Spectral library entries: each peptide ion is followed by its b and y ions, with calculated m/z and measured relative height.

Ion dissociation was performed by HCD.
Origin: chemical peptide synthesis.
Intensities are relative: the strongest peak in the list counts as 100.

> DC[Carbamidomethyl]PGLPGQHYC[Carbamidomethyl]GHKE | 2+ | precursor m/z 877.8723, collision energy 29
{148.060, 3.3} [y1]
{276.065, 38.6} [b2]
{276.155, 14.0} [y2]
{430.139, 45.0} [b4]
{470.236, 6.0} [y4]
{543.223, 12.9} [b5]
{606.764, 46.3} [y10++]
{630.266, 8.4} [y5]
{663.306, 9.3} [y11++]
{740.344, 91.3} [y13++]
{793.330, 9.4} [y6]
{820.359, 14.7} [y14++]
{930.389, 8.6} [y7]
{1115.469, 6.8} [y9]
{1212.521, 100.0} [y10]
{1479.680, 8.7} [y13]

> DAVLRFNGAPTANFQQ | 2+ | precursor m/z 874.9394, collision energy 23
{147.076, 54.2} [y1]
{275.135, 18.6} [y2]
{286.140, 6.6} [b3]
{422.203, 10.6} [y3]
{536.246, 5.7} [y4]
{555.325, 11.7} [b5]
{607.283, 6.0} [y5]
{664.341, 5.2} [b13++]
{732.373, 7.9} [y13++]
{737.875, 21.0} [b14++]
{801.905, 26.1} [b15++]
{805.384, 52.9} [y7]
{816.436, 19.7} [b7]
{817.426, 13.8} [y15++]
{876.421, 5.9} [y8]
{944.495, 100.0} [b9]
{1213.632, 18.9} [b12]
{1327.675, 14.9} [b13]
{1474.744, 7.6} [b14]

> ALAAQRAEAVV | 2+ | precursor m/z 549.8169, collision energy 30
{118.086, 23.3} [y1]
{185.128, 58.4} [b2]
{217.155, 27.8} [y2]
{256.166, 24.2} [b3]
{288.192, 2.4} [y3]
{306.185, 0.5} [b6++]
{327.203, 5.3} [b4]
{341.703, 1.5} [b7++]
{406.225, 30.4} [b8++]
{417.234, 0.6} [y4]
{441.743, 36.3} [b9++]
{455.261, 0.9} [b5]
{457.756, 0.5} [y9++]
{491.277, 2.2} [b10++]
{514.298, 0.3} [y10++]
{611.362, 4.1} [b6]
{644.373, 6.2} [y6]
{682.399, 4.6} [b7]
{772.431, 12.9} [y7]
{811.442, 26.3} [b8]
{843.468, 22.5} [y8]
{882.479, 100.0} [b9]
{914.505, 51.7} [y9]
{981.548, 25.3} [b10]
{1027.589, 0.6} [y10]

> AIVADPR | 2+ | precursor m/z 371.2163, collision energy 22
{175.119, 1.2} [y1]
{185.128, 42.3} [b2]
{272.172, 100.0} [y2]
{279.156, 11.8} [y5++]
{284.197, 8.4} [b3]
{335.698, 1.7} [y6++]
{355.234, 1.6} [b4]
{387.199, 4.5} [y3]
{458.236, 19.8} [y4]
{470.261, 2.0} [b5]
{557.304, 82.3} [y5]
{670.388, 0.6} [y6]

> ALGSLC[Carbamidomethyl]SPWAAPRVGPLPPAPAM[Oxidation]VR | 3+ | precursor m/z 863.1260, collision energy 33
{175.119, 30.7} [y1]
{185.128, 36.2} [b2]
{242.150, 53.9} [b3]
{329.182, 38.2} [b4]
{427.731, 36.3} [y8++]
{737.422, 43.2} [y14++]
{757.403, 21.2} [y7]
{772.940, 28.5} [y15++]
{808.459, 28.7} [y16++]
{854.455, 40.3} [y8]
{950.025, 100.0} [y18++]
{993.541, 74.0} [y19++]
{1073.556, 57.1} [y20++]
{1130.098, 13.7} [y21++]
{1202.125, 21.1} [y23++]

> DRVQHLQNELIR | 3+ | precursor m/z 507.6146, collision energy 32
{175.119, 29.1} [y1]
{250.135, 1.1} [b4++]
{272.135, 4.5} [b2]
{288.203, 9.9} [y2]
{318.664, 100.0} [b5++]
{322.690, 0.3} [y5++]
{371.204, 4.5} [b3]
{375.206, 26.2} [b6++]
{386.719, 3.1} [y6++]
{401.287, 20.3} [y3]
{439.236, 30.6} [b7++]
{443.261, 6.9} [y7++]
{496.257, 22.4} [b8++]
{499.262, 71.6} [b4]
{511.791, 12.6} [y8++]
{530.330, 18.1} [y4]
{560.778, 28.8} [b9++]
{575.820, 0.5} [y9++]
{617.320, 9.2} [b10++]
{625.354, 2.7} [y10++]
{636.321, 94.4} [b5]
{644.373, 71.4} [y5]
{673.862, 1.3} [b11++]
{749.405, 14.7} [b6]
{772.431, 70.0} [y6]
{877.464, 2.1} [b7]
{885.515, 19.5} [y7]
{991.507, 0.4} [b8]
{1022.574, 1.4} [y8]
{1120.549, 0.4} [b9]
{1233.633, 0.4} [b10]

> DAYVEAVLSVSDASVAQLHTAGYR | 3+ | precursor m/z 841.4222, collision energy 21
{350.135, 44.6} [b3]
{449.203, 18.9} [b4]
{578.246, 13.9} [b5]
{649.283, 20.1} [b6]
{738.365, 33.0} [y14++]
{787.900, 39.4} [y15++]
{831.416, 94.4} [y16++]
{861.435, 19.3} [b8]
{887.958, 100.0} [y17++]
{937.492, 34.1} [y18++]
{973.010, 61.2} [y19++]
{1037.532, 92.2} [y20++]
{1087.066, 46.6} [y21++]

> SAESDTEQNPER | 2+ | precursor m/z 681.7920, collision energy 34
{159.076, 87.1} [b2]
{175.119, 27.0} [y1]
{288.119, 32.2} [b3]
{304.162, 3.6} [y2]
{375.151, 5.6} [b4]
{401.214, 76.7} [y3]
{490.178, 7.0} [b5]
{515.257, 49.2} [y4]
{591.226, 4.5} [b6]
{602.757, 5.5} [y10++]
{643.316, 50.0} [y5]
{772.358, 45.4} [y6]
{873.406, 58.9} [y7]
{988.433, 47.7} [y8]
{1075.465, 100.0} [y9]
{1204.508, 31.2} [y10]

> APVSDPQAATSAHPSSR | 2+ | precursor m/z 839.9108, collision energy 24
{169.097, 10.3} [b2]
{268.166, 7.7} [b3]
{355.198, 5.6} [b4]
{446.236, 53.0} [y4]
{470.225, 60.0} [b5]
{583.295, 15.9} [y5]
{605.302, 67.6} [y12++]
{662.816, 16.1} [y13++]
{695.336, 5.1} [b7]
{706.332, 39.8} [y14++]
{741.364, 9.9} [y7]
{755.866, 4.6} [y15++]
{766.373, 8.7} [b8]
{804.392, 16.2} [y16++]
{837.410, 5.4} [b9]
{842.411, 20.1} [y8]
{913.449, 20.2} [y9]
{984.486, 15.7} [y10]
{1096.527, 6.9} [b12]
{1209.597, 100.0} [y12]
{1233.586, 38.0} [b13]
{1324.624, 8.8} [y13]
{1411.656, 16.3} [y14]
{1510.724, 4.9} [y15]